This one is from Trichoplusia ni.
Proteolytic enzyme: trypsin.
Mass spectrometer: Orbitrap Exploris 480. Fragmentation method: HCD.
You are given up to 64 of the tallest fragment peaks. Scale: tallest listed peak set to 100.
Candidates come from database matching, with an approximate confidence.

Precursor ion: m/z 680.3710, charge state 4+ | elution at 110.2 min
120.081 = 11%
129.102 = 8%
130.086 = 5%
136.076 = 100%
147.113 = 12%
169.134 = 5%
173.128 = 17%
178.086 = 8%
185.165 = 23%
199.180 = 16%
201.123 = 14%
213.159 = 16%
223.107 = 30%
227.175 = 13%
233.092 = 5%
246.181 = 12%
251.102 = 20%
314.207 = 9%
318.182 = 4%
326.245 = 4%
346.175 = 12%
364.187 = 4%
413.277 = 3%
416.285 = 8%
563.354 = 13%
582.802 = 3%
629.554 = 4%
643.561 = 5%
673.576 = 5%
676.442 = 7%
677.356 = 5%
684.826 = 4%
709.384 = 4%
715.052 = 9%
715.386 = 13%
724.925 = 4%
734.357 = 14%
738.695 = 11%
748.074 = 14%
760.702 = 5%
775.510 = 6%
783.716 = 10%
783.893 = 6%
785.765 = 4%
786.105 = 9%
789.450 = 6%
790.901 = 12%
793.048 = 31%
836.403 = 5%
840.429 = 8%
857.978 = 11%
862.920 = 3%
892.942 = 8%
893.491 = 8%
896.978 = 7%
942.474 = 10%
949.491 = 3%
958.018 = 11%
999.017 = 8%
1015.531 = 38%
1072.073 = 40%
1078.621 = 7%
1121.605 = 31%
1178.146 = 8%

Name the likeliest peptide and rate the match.
YSIIVLDEAHERTISTDVLFGIVK
Conf.: confident, 99%
Competing matches: none found

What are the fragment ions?
imm(F) 120.081
y1-18 129.102
y1-17 130.086
imm(Y) 136.076
y1 147.113
int. SI-28 173.128
int. IV-28 185.165
int. II-28 199.180
int. SI 201.123
int. IV 213.159
a2 223.107
int. II 227.175
b2-18 233.092
y2 246.181
b2 251.102
int. SII 314.207
int. LFG 318.182
int. IIV 326.245
b3-18 346.175
b3 364.187
int. SIIV 413.277
y4 416.285
y5 563.354
y6 676.442
y18^3+ 677.356
y19^3+ 715.052
y19^3+ M+1 715.386
y13^2+ 724.925
y20^3+ 748.074
y7 775.510
y21^3+ 785.765
y21^3+ M+1 786.105
y14^2+ 789.450
y15^2+ 857.978
y16^2+ 893.491
y17^2+ 958.018
y18^2+ 1015.531
y19^2+ 1072.073
y10 1078.621
y20^2+ 1121.605
y21^2+ 1178.146

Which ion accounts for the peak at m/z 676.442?
The ion y6 accounts for m/z 676.442: the last 6 residues (LFGIVK), charge 1+.